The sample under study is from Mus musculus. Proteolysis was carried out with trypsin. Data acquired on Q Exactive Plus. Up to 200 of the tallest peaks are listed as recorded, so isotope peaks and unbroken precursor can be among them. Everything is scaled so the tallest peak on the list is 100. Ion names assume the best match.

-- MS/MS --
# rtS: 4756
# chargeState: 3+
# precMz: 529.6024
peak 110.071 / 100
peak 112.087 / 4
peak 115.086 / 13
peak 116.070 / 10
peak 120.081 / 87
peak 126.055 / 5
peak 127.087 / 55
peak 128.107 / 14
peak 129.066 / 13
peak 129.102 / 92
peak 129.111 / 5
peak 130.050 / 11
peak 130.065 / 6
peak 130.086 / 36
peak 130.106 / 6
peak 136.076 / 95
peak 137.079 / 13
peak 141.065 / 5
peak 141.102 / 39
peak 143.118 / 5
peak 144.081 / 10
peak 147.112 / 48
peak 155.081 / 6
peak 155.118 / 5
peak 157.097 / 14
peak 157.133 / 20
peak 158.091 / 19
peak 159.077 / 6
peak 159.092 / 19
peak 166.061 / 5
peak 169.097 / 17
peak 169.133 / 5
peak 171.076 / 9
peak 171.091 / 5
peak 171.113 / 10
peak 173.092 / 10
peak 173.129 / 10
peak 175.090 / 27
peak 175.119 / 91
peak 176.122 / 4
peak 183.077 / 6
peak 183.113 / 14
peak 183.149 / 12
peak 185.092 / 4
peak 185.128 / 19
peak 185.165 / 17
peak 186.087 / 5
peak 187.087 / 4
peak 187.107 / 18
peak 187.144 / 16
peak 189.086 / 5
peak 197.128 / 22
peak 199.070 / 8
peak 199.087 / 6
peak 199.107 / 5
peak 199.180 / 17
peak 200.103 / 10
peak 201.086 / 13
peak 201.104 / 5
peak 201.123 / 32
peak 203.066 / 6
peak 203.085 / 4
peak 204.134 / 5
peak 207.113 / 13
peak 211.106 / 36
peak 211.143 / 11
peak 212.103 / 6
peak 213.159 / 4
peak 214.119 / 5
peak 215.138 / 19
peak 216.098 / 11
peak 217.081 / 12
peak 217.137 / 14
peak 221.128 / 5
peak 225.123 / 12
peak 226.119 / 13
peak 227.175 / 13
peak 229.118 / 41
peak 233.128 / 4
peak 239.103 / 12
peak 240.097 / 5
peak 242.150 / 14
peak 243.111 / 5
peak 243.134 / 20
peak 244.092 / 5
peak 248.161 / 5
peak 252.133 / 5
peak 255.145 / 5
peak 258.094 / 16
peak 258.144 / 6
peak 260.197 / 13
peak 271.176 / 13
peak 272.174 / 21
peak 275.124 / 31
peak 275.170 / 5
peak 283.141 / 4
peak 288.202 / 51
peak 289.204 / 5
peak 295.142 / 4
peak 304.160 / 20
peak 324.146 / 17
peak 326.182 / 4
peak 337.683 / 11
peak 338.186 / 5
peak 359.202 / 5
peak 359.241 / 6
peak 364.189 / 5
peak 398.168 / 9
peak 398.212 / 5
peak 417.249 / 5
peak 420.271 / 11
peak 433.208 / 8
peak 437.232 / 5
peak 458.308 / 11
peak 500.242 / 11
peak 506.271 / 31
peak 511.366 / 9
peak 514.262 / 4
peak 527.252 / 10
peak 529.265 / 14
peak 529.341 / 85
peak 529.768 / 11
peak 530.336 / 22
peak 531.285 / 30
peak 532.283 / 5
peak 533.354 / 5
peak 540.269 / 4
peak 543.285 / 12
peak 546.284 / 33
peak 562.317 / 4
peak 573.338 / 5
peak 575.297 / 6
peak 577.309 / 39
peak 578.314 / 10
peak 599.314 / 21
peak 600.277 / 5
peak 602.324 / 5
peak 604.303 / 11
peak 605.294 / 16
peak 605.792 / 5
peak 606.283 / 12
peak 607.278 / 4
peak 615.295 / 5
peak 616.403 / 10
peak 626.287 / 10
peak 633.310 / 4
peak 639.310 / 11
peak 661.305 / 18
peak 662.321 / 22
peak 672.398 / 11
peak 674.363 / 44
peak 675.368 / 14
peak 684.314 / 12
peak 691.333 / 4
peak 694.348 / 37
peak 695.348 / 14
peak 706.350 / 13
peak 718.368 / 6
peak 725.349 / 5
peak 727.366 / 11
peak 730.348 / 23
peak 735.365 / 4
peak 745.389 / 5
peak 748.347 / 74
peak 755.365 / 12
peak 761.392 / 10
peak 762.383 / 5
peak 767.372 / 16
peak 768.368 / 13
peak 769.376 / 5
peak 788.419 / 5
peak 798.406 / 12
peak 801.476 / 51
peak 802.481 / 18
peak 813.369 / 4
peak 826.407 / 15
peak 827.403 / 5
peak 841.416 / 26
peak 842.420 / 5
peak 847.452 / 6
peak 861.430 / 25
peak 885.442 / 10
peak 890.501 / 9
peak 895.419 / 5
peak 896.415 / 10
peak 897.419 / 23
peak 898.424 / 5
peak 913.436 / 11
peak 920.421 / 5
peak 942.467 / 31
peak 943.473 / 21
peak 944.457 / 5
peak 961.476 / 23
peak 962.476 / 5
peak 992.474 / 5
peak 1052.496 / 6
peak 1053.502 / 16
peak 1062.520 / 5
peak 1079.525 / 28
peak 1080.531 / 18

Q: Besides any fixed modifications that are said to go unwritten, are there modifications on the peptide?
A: No modification to report.

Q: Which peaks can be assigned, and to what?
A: y1 +R at 175.119 | y2 +P at 272.174 | y3 +S at 359.202 | y4 +F at 506.271 | y5 +A at 577.309 | y6 +P at 674.363 | y6^2 at 337.683 | y7 +S at 761.392 | b2 +DS at 203.066 | b7 at 755.365 | b8 +A at 826.407 | b9 +S at 913.436 | y1-NH3 at 158.091 | y2-NH3 at 255.145 | b9-H2O at 895.419 | b9-NH3 at 896.415 | b10-H2O at 992.474 | b12-NH3^2 at 606.283 | a8 at 798.406 | a9 at 885.442 | imm. R-NH3 at 112.087 | imm. F at 120.081 | y1 iso1 at 176.122 | y6^2 iso1 at 338.186 | y5 iso1 at 578.314 | y6 iso1 at 675.368 | b8 iso1 at 827.403

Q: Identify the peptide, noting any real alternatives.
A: DSERGPLASPAFSPR (confident)

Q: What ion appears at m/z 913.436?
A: m/z 913.436 corresponds to b9, i.e. the first 9 residues (DSERGPLAS), charge 1+.

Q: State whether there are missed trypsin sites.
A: 1 altogether: after R4.